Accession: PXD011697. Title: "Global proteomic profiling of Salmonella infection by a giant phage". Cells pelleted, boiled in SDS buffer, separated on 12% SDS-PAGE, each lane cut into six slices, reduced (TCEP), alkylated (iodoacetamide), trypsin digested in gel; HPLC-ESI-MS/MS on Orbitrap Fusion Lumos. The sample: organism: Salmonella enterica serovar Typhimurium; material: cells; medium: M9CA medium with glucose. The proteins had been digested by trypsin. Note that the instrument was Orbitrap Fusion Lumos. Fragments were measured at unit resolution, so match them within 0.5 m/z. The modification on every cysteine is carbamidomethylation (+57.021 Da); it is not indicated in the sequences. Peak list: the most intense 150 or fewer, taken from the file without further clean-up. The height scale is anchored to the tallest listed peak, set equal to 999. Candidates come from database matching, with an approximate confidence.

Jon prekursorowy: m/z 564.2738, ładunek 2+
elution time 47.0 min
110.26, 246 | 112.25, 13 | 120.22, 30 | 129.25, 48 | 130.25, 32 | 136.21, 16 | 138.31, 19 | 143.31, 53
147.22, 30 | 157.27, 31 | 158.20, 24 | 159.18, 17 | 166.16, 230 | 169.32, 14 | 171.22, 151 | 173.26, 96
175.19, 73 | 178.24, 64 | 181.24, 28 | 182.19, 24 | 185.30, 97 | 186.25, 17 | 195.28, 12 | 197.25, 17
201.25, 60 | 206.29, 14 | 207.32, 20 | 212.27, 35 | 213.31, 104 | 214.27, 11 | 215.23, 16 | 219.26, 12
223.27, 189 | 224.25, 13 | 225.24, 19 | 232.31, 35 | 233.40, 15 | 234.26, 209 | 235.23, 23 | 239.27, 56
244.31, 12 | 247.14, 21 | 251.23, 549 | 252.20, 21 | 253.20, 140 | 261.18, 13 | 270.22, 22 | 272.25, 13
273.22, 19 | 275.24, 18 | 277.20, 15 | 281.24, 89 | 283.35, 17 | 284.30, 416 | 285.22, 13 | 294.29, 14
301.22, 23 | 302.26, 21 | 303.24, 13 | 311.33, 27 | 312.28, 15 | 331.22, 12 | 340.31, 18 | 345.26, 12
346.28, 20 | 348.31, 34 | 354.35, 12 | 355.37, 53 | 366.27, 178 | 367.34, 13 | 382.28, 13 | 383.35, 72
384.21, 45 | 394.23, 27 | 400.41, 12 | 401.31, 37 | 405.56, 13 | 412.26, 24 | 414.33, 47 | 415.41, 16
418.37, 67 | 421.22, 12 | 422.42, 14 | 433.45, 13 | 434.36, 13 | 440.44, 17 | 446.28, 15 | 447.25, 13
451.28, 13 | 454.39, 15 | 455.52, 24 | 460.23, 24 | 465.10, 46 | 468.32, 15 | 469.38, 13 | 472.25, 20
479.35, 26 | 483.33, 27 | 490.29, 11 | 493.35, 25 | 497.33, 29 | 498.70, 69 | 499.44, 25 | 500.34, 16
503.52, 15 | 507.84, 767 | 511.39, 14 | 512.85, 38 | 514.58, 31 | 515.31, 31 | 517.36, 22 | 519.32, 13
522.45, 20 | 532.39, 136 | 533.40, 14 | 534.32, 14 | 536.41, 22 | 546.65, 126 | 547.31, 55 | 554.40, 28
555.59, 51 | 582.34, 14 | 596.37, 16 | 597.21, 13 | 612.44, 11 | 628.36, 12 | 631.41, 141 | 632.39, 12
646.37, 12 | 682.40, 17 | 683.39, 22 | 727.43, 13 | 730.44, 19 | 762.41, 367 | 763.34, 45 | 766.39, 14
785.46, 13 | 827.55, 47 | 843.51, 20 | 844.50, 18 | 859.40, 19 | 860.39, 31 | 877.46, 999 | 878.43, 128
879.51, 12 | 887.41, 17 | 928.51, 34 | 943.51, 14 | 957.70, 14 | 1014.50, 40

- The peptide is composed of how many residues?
  A total of 9 residues.

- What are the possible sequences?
  LHDMVNWGR
Match probability: 99%
Lower-ranked matches: none

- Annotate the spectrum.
    110.26 Imm-H
  157.27 y1-H2O+
  175.19 y1+
  223.27 a2+
  232.31 y2+
  251.23 b2+
  348.31 b3-H2O+
  366.27 b3+
  367.34 b3+ isotope
  401.31 y3-NH3+
  418.37 y3+
  479.35 b4-H2O+
  497.33 b4+
  507.84 y8++
  515.31 y4-NH3+
  532.39 y4+
  533.40 y4+ isotope
  631.41 y5+
  632.39 y5+ isotope
  762.41 y6+
  763.34 y6+ isotope
  860.39 y7-NH3+
  877.46 y7+
  1014.50 y8+

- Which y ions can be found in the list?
  y1, y2, y3, y4, y5, y6, y7 and y8.